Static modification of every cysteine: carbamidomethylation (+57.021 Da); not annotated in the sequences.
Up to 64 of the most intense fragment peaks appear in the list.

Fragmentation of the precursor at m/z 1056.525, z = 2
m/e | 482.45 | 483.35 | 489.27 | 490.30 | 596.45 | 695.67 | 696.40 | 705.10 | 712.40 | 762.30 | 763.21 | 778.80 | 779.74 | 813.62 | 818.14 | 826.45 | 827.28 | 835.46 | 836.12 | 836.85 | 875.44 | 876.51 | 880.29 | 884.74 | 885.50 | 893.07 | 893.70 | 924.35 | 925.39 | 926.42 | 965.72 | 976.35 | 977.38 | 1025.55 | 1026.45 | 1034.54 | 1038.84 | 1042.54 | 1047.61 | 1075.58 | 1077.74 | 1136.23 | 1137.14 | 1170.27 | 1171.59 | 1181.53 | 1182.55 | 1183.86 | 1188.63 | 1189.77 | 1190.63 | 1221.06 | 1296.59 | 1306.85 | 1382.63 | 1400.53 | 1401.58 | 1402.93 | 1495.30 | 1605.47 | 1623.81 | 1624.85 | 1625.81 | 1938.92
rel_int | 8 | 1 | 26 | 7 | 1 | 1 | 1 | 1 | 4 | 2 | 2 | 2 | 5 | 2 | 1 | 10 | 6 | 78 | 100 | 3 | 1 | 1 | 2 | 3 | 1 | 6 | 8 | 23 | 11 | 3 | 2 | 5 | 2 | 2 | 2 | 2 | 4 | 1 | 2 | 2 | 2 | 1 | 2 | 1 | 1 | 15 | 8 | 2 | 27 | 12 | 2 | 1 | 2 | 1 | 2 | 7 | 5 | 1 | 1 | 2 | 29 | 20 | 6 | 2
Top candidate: (-17.03)-QTDDIRPDLVTIGTDGAWR
Estimated confidence: near certain, 99%
PTMs: cyclisation to pyroglutamate on the N-terminus; Elemental formula: C91H142N26O32; Calculated mass: 2111.0283 Da; Share of listed intensity explained: 53%; Protein's organism: Serendipita vermifera; Precursor neutral mass: 2111.035 Da
Annotated peaks: y4+ (489.27), y7+ (762.30), y8+ (875.44), y9+ (976.35), y11+ (1188.63), y14++ (778.80), y15++ (835.46), y16++ (893.07), b6+ (712.40), b8+ (924.35), b15+ (1623.81), y15-H2O++ (826.45), y4+ 13C (490.30), b8+ 13C (925.39), y9+ 13C (977.38), y11+ 13C (1189.77), b15+ 13C (1624.85)

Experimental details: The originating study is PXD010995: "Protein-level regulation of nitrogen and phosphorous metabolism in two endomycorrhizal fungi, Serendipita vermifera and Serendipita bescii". Species: Serendipita vermifera MAFF 305830. Proteolytic enzyme: trypsin. Low-resolution MS/MS; allow 0.5 m/z on fragment masses.